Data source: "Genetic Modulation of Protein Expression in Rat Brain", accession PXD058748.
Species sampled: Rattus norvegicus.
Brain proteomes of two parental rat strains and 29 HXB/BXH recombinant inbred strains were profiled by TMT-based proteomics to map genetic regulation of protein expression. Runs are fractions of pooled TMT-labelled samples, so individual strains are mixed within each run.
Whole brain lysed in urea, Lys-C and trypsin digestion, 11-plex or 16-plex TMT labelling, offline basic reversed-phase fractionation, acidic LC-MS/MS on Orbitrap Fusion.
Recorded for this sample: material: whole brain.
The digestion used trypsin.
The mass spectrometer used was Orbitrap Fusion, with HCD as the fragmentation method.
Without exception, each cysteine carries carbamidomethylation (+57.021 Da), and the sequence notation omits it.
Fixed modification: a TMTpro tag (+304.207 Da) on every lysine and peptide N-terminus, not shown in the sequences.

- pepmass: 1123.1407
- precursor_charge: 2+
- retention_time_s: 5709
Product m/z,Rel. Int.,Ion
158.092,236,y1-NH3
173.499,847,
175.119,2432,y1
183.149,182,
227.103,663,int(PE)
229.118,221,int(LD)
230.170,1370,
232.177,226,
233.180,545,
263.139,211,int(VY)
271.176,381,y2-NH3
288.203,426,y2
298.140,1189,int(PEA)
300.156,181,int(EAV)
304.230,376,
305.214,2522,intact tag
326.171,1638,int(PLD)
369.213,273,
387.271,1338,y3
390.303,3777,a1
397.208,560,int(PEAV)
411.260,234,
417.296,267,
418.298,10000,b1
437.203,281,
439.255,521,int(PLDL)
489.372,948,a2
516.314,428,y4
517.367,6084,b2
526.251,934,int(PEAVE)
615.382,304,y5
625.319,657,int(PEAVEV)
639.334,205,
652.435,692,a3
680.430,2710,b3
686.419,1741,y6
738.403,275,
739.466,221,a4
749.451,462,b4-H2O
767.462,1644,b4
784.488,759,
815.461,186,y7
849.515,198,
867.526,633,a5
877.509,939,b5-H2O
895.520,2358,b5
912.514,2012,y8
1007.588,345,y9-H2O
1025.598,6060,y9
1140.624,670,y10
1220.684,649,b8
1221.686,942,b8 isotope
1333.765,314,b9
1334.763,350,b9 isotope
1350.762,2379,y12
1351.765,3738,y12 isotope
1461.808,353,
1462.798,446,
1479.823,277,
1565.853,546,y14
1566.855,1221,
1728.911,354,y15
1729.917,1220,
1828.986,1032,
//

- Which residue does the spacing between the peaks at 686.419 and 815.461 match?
  Difference 129.042, in line with glutamate (E) (residue mass 129.043).

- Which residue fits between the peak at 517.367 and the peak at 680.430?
  The residue matching the gap of 163.063 is tyrosine (Y), residue mass 163.063.

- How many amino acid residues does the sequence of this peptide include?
  Its length is 17 residues.

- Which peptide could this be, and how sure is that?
  LVYSQPLDLPEAVEVIR
Reliability: 99%
Runners-up: none in contention

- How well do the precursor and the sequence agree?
  The calculated value is m/z 1123.1418, and the resulting error is -1.0 ppm.

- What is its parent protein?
  Dmx-like 2 (Dmxl2, F1M3W5), residues 978 to 994.

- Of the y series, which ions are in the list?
  y1, y2, y3, y4, y5, y6, y7, y8, y9, y10, y12, y14 and y15.

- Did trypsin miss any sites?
  No missed sites.